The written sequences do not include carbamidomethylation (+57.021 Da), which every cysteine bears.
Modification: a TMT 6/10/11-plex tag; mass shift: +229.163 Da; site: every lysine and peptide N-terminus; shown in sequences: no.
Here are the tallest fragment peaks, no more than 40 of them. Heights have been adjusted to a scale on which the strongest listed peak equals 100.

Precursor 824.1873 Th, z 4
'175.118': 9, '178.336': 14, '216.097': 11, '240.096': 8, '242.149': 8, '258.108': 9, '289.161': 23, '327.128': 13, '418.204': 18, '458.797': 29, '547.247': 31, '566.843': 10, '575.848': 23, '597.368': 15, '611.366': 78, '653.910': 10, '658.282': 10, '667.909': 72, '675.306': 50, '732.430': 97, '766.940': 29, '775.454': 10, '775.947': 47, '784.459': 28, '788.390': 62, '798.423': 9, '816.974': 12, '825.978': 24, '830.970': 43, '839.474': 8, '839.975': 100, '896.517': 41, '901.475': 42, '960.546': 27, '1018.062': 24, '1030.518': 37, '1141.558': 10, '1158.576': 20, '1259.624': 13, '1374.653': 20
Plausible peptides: {"LTKDFSALESQLQDTQELLQEENR": "confident"}
Elemental formula: C136[13C]8H235N35[15N]2O50
Share of listed intensity explained: 87%
Bonds covered: 19 of 23
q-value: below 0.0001
Source protein: Myosin-9 (MYH9, P35579)
Protein positions: 1299-1322
Organism: Homo sapiens
Order taken from the database: L1-D4, F5-S6
Fragment matches: 175.118: y1, 216.097: int SQ, 240.096: int QE-H2O, 242.149: int QL, 258.108: int QE, 289.161: y2, 418.204: y3, 458.797: b4++, 547.247: y4, 566.843: b6-H2O++, 575.848: b6++, 611.366: b7++, 658.282: y5-NH3, 667.909: b8++, 675.306: y5, 732.430: b9++, 766.940: b10-H2O++, 775.947: b10++, 788.390: y6, 830.970: b11-H2O++, 839.975: b11++, 896.517: b12++, 901.475: y7, 960.546: b13++, 1018.062: b14++, 1030.518: y8, 1141.558: y9-NH3, 1158.576: y9, 1259.624: y10, 1374.653: y11

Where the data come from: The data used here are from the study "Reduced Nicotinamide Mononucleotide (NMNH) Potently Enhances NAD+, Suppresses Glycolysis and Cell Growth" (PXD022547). The sample is from Homo sapiens. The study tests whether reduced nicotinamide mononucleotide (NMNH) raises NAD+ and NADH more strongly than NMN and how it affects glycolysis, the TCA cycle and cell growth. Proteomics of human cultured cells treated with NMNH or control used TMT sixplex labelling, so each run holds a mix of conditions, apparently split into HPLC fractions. The digest was prepared with trypsin. Instrument: Orbitrap Fusion Lumos, HCD.